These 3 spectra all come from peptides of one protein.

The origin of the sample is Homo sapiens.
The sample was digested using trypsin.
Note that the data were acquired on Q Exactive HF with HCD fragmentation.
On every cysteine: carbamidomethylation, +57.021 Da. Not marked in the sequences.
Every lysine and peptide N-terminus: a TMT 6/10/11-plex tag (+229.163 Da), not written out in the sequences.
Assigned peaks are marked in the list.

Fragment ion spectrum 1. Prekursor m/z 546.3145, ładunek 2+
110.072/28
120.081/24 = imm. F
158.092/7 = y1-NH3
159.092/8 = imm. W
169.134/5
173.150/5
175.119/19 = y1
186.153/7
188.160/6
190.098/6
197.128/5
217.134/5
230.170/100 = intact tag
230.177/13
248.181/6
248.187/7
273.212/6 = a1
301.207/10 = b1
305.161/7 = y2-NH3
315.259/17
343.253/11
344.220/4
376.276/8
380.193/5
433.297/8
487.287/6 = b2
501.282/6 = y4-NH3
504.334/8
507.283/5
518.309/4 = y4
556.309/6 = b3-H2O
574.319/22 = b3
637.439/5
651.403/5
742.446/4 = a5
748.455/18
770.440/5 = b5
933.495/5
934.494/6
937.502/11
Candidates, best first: {"AWSPVFR": "98%"}

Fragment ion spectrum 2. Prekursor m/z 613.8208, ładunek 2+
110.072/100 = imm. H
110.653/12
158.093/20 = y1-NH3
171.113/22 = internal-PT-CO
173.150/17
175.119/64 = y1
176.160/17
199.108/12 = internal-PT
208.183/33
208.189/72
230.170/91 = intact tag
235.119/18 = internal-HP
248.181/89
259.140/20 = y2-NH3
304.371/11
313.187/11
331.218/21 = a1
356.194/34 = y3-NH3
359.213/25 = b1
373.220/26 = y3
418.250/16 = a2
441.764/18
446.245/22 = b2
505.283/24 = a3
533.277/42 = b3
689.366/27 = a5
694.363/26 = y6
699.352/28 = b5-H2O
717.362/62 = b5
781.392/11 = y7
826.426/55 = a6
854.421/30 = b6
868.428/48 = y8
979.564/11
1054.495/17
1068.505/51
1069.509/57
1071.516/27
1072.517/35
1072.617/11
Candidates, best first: {"ESSPSHPTR": "99%"}

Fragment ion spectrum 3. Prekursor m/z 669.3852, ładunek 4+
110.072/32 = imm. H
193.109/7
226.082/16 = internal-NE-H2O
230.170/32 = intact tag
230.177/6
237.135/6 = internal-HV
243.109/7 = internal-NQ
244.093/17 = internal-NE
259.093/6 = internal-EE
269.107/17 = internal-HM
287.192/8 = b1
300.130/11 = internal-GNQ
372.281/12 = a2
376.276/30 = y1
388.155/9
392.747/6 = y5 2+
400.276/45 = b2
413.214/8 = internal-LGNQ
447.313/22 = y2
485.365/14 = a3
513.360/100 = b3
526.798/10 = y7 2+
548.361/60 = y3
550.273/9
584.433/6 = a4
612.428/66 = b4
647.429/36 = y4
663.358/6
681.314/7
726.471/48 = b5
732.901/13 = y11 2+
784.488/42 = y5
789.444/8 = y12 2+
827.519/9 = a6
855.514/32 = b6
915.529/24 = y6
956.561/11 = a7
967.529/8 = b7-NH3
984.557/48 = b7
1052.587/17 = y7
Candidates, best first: {"GLLVNEEILGNQIHMHVTAK": "99%"}

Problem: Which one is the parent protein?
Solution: Translation initiation factor eIF2B subunit epsilon (EIF2B5, Q13144).

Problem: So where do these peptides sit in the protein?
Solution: ESSPSHPTR (187-195), GLLVNEEILGNQIHMHVTAK (275-294), AWSPVFR (627-633).

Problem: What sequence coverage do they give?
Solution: The peptides cover 36 of the 721 residues, i.e. 5%.